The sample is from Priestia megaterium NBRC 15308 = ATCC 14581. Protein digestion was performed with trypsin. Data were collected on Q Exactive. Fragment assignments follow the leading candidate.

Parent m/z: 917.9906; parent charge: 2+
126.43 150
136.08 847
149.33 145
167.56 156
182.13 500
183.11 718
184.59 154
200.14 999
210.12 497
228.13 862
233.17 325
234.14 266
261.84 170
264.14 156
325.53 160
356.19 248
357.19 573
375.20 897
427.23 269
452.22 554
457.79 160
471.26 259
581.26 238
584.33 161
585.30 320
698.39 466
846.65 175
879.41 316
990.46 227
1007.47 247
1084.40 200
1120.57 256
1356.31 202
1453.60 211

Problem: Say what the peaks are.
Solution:
234.14 → y2
452.22 → y4
581.26 → y5
1120.57 → y10
228.13 → b2
375.20 → b3
990.46 → y9-NH3
210.12 → b2-H2O
357.19 → b3-H2O
471.26 → b4-NH3
585.30 → b5-NH3
698.39 → b6-NH3
200.14 → a2
356.19 → internal-IQN

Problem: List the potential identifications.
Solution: QVFINLIQNALESMSK [confident]

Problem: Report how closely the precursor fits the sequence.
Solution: Theory gives m/z 917.9902; the error is then +0.4 ppm.

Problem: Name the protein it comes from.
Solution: histidine kinase (kinA, A0A0B6AEP1), residues 362 to 377.

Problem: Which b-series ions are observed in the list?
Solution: b2 and b3.

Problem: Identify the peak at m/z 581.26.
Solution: mz=581.26; ion=y5; description=the last 5 residues (ESMSK), charge 1+